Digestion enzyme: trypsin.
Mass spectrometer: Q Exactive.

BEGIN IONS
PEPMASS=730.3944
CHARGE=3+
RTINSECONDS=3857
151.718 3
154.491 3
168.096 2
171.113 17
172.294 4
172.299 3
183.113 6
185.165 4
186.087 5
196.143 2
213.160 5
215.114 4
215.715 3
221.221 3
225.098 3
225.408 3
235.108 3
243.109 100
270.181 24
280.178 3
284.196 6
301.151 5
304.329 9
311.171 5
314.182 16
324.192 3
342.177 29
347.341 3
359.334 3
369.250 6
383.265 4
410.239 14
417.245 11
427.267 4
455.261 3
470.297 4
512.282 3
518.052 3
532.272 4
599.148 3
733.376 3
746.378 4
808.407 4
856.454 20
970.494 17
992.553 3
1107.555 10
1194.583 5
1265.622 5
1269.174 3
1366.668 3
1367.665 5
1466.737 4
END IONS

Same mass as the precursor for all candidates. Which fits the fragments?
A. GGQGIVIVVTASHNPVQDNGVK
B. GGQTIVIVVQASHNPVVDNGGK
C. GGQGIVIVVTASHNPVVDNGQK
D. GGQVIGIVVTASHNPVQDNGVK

Answer: D
The number of matched b and y ions is 11 for A, 2 for B, 9 for C and 13 for D.

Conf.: very strong, 99%
Labelled peaks:
ion	m/z
b(3)+	243.109
b(4)+	342.177
int(VIG)	270.181
y(8)+	856.454
int(IG)	171.113
y(9)+	970.494
a(4)+	314.182
y(4)+	417.245
y(10)+	1107.555
int(GIVV)	369.250
int(IGI)	284.196
y(11)+	1194.583
int(GQ)	186.087
int(VI)	213.160
int(NPV)	311.171
y(12)+	1265.622
a(3)+	215.114
int(VI-CO)	185.165
a(5)+	427.267
int(VIGI)	383.265
y(5)+	532.272
b(5)+	455.261
b(6)+	512.282
y(14)++	733.376
b(3)-H2O+	225.098
y(13)+	1366.668